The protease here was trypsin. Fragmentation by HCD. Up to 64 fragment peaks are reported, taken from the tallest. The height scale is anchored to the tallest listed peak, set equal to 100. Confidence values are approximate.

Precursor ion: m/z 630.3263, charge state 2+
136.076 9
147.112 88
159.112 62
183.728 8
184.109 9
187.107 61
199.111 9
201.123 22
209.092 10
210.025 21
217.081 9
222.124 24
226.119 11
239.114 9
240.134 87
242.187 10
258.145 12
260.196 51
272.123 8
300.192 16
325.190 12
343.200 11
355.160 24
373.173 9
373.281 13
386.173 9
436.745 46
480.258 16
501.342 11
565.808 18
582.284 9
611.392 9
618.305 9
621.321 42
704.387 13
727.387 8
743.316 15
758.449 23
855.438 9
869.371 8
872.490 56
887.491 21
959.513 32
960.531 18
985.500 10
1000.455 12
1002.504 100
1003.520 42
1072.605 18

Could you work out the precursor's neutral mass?
First m/z − 1.00728, then × 2: 1258.638 Da.

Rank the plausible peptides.
EKDEEQQILK 0.99

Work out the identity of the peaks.
y8 (1002.504), y1 (147.112), b2-H2O (240.134), y2 (260.196), precursor-H2O^2 (621.321), b3-H2O (355.160), y6 (758.449), y7 (887.491), y9^2 (565.808), y3 (373.281), b8 (1000.455), b2 (258.145), y4 (501.342), y2-H2O (242.187), y8-NH3 (985.500), b3 (373.173), b7-H2O (869.371)

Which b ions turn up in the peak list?
b2, b3 and b8.

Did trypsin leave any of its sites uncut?
The chain stayed uncut after K2, which makes 1.

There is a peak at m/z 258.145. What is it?
The ion b2 accounts for m/z 258.145: the first 2 residues (EK), charge 1+.